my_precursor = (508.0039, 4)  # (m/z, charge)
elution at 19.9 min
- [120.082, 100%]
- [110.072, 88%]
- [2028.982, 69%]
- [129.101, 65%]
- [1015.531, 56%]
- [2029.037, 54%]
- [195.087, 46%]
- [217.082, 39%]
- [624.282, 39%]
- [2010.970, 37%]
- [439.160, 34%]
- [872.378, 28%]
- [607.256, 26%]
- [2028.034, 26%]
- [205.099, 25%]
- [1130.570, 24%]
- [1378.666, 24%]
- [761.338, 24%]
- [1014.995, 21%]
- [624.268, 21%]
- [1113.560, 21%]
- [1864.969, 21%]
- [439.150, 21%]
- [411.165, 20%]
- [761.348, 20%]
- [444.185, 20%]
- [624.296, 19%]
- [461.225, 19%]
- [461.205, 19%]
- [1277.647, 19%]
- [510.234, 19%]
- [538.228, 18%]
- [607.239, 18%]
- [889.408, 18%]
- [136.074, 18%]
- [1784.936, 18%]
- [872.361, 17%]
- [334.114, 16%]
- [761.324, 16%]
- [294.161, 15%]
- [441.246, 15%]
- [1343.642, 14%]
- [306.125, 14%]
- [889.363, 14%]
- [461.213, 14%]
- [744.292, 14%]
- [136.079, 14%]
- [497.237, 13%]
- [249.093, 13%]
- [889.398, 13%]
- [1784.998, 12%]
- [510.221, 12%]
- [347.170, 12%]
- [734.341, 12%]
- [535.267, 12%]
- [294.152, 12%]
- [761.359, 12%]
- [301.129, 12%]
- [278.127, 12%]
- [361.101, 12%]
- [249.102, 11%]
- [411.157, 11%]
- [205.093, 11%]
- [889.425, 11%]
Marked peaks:
y4 461.21
y5 +Y 624.28
y6 +H 761.34
y7 +Q 889.40
y9 +LK 1130.57
y10 +F 1277.65
y15 1784.94
b4 439.16
b5 +V 538.23
y4-NH3 444.19
y5-NH3 607.26
y7-NH3 872.36
y9-NH3 1113.56
a2 217.08
a4 411.17
a5 510.23
prec^2 1015.00
prec 2028.98
GHV internal 294.16
imm H 110.07
imm F 120.08
imm Y 136.07
Proposed sequence: DEGHVLTFLKQHYGRDN
Assignment confidence: high, 99%
Modifications: none; Cleavages seen: 9 of 16; Source protein: Sulfhydryl oxidase 2 (QSOX2, Q6ZRP7); Species: Homo sapiens; Neutral mass: 2027.986 Da

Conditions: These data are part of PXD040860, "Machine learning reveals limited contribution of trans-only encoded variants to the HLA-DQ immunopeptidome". The sample derives from Homo sapiens. Protease: none. The mass spectrometer used for acquisition was TripleTOF 5600.